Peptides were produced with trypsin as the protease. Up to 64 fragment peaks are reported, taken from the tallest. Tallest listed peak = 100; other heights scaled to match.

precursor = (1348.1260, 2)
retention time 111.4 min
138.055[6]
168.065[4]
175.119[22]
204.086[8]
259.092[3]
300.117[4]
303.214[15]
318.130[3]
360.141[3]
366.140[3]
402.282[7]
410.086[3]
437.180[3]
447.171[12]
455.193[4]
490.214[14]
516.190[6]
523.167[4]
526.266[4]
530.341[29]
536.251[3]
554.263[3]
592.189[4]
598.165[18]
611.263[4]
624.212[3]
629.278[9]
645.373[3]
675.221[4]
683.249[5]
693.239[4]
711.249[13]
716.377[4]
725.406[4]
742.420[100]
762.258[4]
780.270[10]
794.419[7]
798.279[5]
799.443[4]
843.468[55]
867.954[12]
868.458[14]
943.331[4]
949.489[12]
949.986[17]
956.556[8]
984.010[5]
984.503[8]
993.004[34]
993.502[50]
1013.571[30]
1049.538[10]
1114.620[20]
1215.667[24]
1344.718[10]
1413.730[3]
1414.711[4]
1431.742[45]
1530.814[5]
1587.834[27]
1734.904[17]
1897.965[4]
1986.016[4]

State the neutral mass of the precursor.
The expression (m/z − 1.00728) × 2 evaluates to 2694.237 Da.

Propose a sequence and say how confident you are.
STEEC[Trioxidation]LSYFGVSETTGLTPDQVKR
Estimated confidence: 90%
Alternatives: nothing close

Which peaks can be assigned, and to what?
175.119 [y1], 303.214 [y2], 402.282 [y3], 530.341 [y4], 645.373 [y5], 742.420 [y6], 843.468 [y7], 956.556 [y8], 1013.571 [y9], 1114.620 [y10], 1215.667 [y11], 1344.718 [y12], 1431.742 [y13], 716.377 [y13^2], 1530.814 [y14], 1587.834 [y15], 794.419 [y15^2], 1734.904 [y16], 867.954 [y16^2], 1897.965 [y17], 949.489 [y17^2], 993.004 [y18^2], 1049.538 [y19^2], 318.130 [b3], 447.171 [b4], 598.165 [b5], 711.249 [b6], 798.279 [b7], 1413.730 [y13-H2O], 1414.711 [y13-NH3], 300.117 [b3-H2O], 693.239 [b6-H2O], 780.270 [b7-H2O], 943.331 [b8-H2O], 259.092 [internal EE], 360.141 [internal TEE], 410.086 [internal EEC[Trioxidation]], 455.193 [internal SYFG], 523.167 [internal EEC[Trioxidation]L], 868.458 [y16^2 iso1], 949.986 [y17^2 iso1], 993.502 [y18^2 iso1]

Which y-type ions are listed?
y1, y2, y3, y4, y5, y6, y7, y8, y9, y10, y11, y12, y13, y14, y15, y16, y17, y18 and y19.

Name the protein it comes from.
Sarcoplasmic/endoplasmic reticulum calcium ATPase 1 (Atp2a1, Q8R429), residues 8 to 31.

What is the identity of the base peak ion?
m/z 742.420 is labelled y6, which refers to the last 6 residues (PDQVKR), charge 1+.